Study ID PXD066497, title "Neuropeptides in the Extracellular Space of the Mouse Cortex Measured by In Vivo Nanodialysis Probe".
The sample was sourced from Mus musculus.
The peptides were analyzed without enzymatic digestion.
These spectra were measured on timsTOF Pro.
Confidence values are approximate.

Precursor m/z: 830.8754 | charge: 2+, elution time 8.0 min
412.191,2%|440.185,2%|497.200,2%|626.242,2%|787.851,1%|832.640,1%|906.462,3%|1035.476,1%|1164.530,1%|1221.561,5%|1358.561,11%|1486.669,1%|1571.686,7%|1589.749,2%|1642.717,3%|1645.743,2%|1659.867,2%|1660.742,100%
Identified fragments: precursor (1660.742), b15 (1571.686), y11 (1221.561), y8 (906.462), a5 (412.191), b5 (440.185), b7 (626.242), b6 (497.200), y14 (1486.669), y10 (1164.530), y9 (1035.476)
ID: SSGAHGEEGSARMWKA
P(correct): 90%
Modifications: none
Chemical formula: C68H105N23O24S
Precursor mass error: -3.7 ppm
Explained intensity: 85%
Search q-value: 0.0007
Protein: Cytochrome c oxidase subunit 6A1, mitochondrial (Cox6a1, P43024)
Organism: Mus musculus
Order not fixed by the main ion series: G3-H5, G9-K15